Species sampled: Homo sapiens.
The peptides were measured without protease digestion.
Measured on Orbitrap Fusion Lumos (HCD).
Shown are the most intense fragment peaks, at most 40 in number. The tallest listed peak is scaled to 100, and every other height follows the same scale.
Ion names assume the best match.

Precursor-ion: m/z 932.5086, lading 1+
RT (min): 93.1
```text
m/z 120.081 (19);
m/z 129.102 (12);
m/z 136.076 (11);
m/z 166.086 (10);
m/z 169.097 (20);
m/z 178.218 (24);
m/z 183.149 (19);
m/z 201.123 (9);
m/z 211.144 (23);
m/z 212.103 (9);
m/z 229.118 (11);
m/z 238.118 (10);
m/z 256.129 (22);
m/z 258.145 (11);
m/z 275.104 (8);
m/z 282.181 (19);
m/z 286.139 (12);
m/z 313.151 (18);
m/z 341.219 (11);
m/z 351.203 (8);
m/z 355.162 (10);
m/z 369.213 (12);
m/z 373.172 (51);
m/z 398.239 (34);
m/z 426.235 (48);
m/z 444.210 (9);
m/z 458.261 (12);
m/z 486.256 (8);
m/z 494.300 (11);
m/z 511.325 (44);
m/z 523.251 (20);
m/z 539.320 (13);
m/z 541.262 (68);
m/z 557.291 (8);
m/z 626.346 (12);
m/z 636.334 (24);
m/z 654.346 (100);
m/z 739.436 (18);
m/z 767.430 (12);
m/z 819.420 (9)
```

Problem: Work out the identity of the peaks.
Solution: imm F = 120.081 | y1 = 166.086 | a2 = 183.149 | b2 = 211.144 | int PAS-H2O = 238.118 | int PAS = 256.129 | int SGL = 258.145 | b3 = 282.181 | int GLD = 286.139 | int PASG = 313.151 | a4 = 341.219 | b4-H2O = 351.203 | b4 = 369.213 | int SGLD = 373.172 | a5 = 398.239 | b5 = 426.235 | a6 = 511.325 | b6 = 539.320 | int PASGLD = 541.262 | a7 = 626.346 | b7-H2O = 636.334 | b7 = 654.346 | a8 = 739.436 | b8 = 767.430 | y8 = 819.420

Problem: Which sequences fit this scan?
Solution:
1. LPASGLDIF (confidence 0.99)

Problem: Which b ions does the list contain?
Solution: b2, b3, b4, b5, b6, b7 and b8.

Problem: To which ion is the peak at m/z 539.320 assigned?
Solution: mz=539.320; ion=b6; description=the first 6 residues (LPASGL), charge 1+